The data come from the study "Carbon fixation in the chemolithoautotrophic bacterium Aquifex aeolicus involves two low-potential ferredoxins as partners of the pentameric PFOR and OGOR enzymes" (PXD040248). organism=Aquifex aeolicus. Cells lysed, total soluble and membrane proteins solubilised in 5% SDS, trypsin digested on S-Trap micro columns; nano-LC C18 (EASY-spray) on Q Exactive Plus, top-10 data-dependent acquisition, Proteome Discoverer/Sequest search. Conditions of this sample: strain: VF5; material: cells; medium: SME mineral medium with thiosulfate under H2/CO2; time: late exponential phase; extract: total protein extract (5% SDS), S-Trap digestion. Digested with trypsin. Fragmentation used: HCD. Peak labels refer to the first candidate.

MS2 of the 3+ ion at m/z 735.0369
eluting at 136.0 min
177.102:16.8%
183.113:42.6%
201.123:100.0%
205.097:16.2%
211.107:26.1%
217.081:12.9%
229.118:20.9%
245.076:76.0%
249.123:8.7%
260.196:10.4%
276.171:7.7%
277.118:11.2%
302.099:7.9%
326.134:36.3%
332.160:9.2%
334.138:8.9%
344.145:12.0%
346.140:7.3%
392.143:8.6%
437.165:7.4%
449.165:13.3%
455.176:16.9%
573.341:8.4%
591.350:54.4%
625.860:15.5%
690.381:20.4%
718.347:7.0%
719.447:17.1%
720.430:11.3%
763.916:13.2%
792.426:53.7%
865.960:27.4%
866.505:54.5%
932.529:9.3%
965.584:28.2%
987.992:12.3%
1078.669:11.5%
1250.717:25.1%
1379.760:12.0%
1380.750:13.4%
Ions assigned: y2 260.196, y5 591.350, y6 719.447, y7 866.505, y8 965.584, y9 1078.669, y11 1250.717, y11(2+) 625.860, y12 1379.760, y12(2+) 690.381, y13(2+) 763.916, y14(2+) 792.426, y15(2+) 865.960, y17(2+) 987.992, b2 229.118, b3 344.145, b2-H2O 211.107, b3-H2O 326.134, b4-H2O 455.176, a2 201.123, int(FG-CO) 177.102, int(FG) 205.097, int(DE-CO) 217.081, int(DE) 245.076, int(EF-CO) 249.123, int(FK) 276.171, int(EF) 277.118, int(EGD) 302.099, int(PYA) 332.160, int(EFG) 334.138, int(DEF) 392.143, int(DEFG) 449.165
Rank 1: EVDEFGFEGDLVFKPYAIK
Confidence: secure, 99%
Chemical formula: C105H151N21O31
Explained intensity: 88%
Cleavages seen: 13 of 18
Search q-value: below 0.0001
Taxon: Aquifex aeolicus